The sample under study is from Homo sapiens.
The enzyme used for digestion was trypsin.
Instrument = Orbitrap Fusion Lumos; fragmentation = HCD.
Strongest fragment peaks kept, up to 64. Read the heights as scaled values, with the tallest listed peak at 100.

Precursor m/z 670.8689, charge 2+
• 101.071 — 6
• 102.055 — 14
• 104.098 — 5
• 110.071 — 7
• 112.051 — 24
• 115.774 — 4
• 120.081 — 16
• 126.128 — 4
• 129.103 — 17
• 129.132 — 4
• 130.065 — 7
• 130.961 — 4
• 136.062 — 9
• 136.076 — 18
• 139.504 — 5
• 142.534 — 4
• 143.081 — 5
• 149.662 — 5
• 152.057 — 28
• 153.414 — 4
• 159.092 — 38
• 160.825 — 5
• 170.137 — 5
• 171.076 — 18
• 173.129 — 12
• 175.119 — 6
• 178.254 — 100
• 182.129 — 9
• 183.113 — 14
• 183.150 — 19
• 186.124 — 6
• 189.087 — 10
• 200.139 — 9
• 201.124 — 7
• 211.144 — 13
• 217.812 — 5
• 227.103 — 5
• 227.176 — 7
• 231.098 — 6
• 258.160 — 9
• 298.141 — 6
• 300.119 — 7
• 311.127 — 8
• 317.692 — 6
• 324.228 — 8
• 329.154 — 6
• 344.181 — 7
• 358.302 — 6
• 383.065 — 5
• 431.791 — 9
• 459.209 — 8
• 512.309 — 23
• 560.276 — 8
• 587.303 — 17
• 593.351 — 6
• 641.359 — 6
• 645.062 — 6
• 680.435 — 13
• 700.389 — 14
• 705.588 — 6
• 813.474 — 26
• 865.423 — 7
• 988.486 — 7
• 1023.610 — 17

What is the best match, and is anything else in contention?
{"STEPILIKDPID": 0.99}

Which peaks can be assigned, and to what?
y3 = 344.181; y4 = 459.209; y5 = 587.303; y6 = 700.389; y7 = 813.474; y9 = 1023.610; y9^2 = 512.309; b2 = 189.087; b2-H2O = 171.076; b3-H2O = 300.119; int(PIL) = 324.228; int(PILIKD) = 680.435; imm. E = 102.055

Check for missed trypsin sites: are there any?
1 in total, after K8.

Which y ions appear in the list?
y3, y4, y5, y6, y7 and y9.

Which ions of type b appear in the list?
b2.